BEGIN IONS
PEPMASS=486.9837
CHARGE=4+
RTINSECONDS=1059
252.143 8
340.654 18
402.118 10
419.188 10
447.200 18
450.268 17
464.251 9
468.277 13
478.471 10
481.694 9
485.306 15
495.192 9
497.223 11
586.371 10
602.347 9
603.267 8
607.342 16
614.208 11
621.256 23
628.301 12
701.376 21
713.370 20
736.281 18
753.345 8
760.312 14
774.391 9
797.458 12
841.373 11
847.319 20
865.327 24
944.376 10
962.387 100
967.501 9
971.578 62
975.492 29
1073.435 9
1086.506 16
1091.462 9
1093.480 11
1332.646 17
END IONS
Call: KIKDPDASKPEDW[Oxidation]DER
ID confidence: 0.40
Assigned peaks:
| m/z | ion |
|---|---|
| 419.19 | y3 |
| 468.28 | b4-NH3 |
| 481.69 | y7^2+ |
| 485.31 | b4 |
| 621.26 | y4 |
| 736.28 | y5 |
| 847.32 | y6-H2O |
| 865.33 | y6 |
| 944.38 | y7-H2O |
| 962.39 | y7 |
| 1073.44 | y8-NH3 |

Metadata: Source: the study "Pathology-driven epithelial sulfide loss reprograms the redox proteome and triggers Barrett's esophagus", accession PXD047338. The biological source of the sample is Homo sapiens. Sample conditions: material: esophageal biopsy. Proteins were digested with trypsin. Spectra from timsTOF Pro 2.